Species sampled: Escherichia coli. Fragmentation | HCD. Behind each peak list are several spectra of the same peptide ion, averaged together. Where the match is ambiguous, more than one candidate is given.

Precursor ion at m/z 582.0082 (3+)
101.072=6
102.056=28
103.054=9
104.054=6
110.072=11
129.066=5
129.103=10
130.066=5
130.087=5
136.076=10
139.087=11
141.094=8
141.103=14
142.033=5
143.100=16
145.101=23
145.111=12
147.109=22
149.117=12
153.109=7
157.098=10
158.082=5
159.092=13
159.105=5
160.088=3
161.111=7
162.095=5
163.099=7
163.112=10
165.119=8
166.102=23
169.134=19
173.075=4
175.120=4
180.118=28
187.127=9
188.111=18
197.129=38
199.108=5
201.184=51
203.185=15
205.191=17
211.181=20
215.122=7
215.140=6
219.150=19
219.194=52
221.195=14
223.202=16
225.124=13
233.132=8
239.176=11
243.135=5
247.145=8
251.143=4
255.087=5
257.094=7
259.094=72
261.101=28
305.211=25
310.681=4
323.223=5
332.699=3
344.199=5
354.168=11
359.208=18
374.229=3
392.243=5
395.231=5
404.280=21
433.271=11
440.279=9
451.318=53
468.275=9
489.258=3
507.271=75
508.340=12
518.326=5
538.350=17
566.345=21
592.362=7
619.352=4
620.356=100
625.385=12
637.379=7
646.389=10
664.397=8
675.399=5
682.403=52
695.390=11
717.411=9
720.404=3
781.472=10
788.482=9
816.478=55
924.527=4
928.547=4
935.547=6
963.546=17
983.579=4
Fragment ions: cleaved tag at 305.21, y4-H2O(2+) at 332.70, internal PVF at 344.20, b1 at 392.24, y1 at 451.32, b2-H2O at 489.26, b2 at 507.27, y2 at 538.35, a3 at 592.36, b3 at 620.36, y3 at 625.39, y4-H2O at 664.40, y4 at 682.40, b4 at 717.41, y5 at 781.47, a5 at 788.48, b5 at 816.48, y6 at 928.55, a6 at 935.55, b6 at 963.55
Top hit: [iTRAQ8plex]-SDIPVFVGSSK[iTRAQ8plex] - 99%
Molecular formula: C65[13C]14H130N18[15N]2O23 | Calculated monoisotopic mass: 1743.0028 Da | Share of listed intensity explained: 32% | Backbone bonds with an ion: 10 of 10 | Source protein: Lysine-sensitive aspartokinase 3 (lysC, P08660) | Location: 270-280 | Order not shown by the fragments: none